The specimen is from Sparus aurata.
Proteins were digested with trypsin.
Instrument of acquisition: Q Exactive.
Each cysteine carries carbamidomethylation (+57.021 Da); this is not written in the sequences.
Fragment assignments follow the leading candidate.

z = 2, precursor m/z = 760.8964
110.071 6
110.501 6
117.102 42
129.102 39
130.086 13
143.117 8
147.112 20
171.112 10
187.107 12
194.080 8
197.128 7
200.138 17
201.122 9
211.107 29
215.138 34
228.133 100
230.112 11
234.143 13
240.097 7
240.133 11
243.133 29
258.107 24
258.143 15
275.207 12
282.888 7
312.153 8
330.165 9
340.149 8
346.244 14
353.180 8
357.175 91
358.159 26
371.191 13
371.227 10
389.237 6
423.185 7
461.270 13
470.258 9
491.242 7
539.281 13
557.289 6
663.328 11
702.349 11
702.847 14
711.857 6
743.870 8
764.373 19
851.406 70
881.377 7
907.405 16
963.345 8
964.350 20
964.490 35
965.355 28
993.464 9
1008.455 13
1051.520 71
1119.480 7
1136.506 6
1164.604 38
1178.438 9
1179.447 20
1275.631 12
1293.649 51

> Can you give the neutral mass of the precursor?
That works out to 1519.778 Da: (m/z − 1.00728) × 2.

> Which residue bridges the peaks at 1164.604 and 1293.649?
Observed 129.045, residue mass 129.043, matched to glutamate (E).

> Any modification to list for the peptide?
No, nothing to report.

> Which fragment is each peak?
147.112 → y1
275.207 → y2
346.244 → y3
461.270 → y4
663.328 → y6
764.373 → y7
851.406 → y8
964.490 → y9
1051.520 → y10
1164.604 → y11
1293.649 → y12
228.133 → b2
357.175 → b3
470.258 → b4
557.289 → b5
129.102 → y1-H2O
130.086 → y1-NH3
1275.631 → y12-H2O
702.349 → y13-H2O++
702.847 → y13-NH3++
211.107 → b2-NH3
340.149 → b3-NH3
539.281 → b5-H2O
200.138 → a2
201.122 → internal LS
215.138 → internal EL-CO
230.112 → internal QE-CO
240.097 → internal QE-H2O
243.133 → internal EL
258.107 → internal QE
312.153 → internal ELS-H2O
330.165 → internal ELS
353.180 → internal QEL-H2O
371.191 → internal QEL

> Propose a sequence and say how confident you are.
1. VQELSISTSDDAKK (high)

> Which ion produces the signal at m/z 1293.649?
At m/z 1293.649 the ion is y12, which denotes the last 12 residues (ELSISTSDDAKK), charge 1+.

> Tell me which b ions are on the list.
b2, b3, b4 and b5.